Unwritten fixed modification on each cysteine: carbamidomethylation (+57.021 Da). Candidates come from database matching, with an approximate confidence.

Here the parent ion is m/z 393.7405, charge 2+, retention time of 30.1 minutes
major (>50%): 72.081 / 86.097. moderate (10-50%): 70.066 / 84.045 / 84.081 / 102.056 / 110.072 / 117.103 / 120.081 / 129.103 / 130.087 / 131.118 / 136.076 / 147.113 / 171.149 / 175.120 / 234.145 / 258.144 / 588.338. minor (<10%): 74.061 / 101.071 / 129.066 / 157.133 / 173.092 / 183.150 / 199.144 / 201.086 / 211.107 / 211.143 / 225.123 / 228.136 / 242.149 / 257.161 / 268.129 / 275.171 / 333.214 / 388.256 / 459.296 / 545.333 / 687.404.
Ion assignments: y1 (147.113) | y2 (275.171) | y3 (388.256) | y4 (459.296) | y5 (588.338) | y6 (687.404) | b2 (199.144) | y1-H2O (129.103) | y1-NH3 (130.087) | y2-H2O (257.161) | y2-NH3 (258.144) | a2 (171.149) | EA-CO internal (173.092) | EA internal (201.086) | LQ internal (242.149) | imm. V (72.081) | imm. E-H2O (84.045) | imm. K-NH3 (84.081) | imm. L/I (86.097) | imm. Q (101.071) | imm. E (102.056)
Top candidate: VVEALQK
Estimated confidence: 99%
Modified residues: none; Elemental formula: C35H63N9O11; Theoretical neutral mass: 785.4647 Da; Explained intensity: 70%; Bonds covered: 6 of 6; From protein: long-chain-fatty-acid--CoA ligase (acs-17, A0A4V0ING4); Protein positions: 658-664

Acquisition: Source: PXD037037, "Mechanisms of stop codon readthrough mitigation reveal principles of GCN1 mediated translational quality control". The study covers Caenorhabditis elegans and Homo sapiens. The peptides result from digestion with trypsin. Instrument: Q Exactive HF, HCD.